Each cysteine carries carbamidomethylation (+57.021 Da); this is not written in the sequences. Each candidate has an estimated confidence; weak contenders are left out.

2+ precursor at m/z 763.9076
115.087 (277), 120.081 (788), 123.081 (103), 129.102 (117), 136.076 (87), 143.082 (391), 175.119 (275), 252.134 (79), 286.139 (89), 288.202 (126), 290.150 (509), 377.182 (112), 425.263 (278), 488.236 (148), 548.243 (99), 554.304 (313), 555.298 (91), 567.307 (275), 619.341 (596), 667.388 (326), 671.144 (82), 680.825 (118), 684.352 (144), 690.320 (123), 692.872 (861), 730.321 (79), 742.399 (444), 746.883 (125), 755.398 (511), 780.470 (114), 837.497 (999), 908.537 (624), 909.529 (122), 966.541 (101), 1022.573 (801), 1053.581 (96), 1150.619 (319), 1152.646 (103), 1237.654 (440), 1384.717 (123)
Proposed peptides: {"[+43.0058]-VFSQNAGLLEHLR": "very strong, 99%"}
Modifications: carbamylation on the N-terminus | Molecular formula: C67H107N21O20 | Precursor error: +0.3 ppm | Explained intensity: 82% | Cleavages seen: 12 of 12 | Observed mass: 1525.801 Da | Order taken from the database: none
Marked peaks:
115.087 277 a1
120.081 788 imm(F)
123.081 103 none
129.102 117 none
136.076 87 none
143.082 391 b1
175.119 275 y1
252.134 79 none
286.139 89 none
288.202 126 y2
290.150 509 b2
377.182 112 b3
425.263 278 y3
488.236 148 none
548.243 99 none
554.304 313 y4
555.298 91 none
567.307 275 y10-NH3++
619.341 596 y11++
667.388 326 y5
671.144 82 none
680.825 118 none
684.352 144 y12-NH3++
690.320 123 b6
692.872 861 y12++
730.321 79 b7-NH3
742.399 444 none
746.883 125 none
755.398 511 precursor-NH3++
780.470 114 y6
837.497 999 y7
908.537 624 y8
909.529 122 none
966.541 101 none
1022.573 801 y9
1053.581 96 none
1150.619 319 y10
1152.646 103 none
1237.654 440 y11
1384.717 123 y12

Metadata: The sample was sourced from Homo sapiens. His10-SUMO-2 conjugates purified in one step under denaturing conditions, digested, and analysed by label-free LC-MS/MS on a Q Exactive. Sample details: strain: U2OS; extract: His10-SUMO-2 conjugate purification (denaturing). Peptides were generated by digestion with trypsin. Tandem mass spectra were obtained by HCD.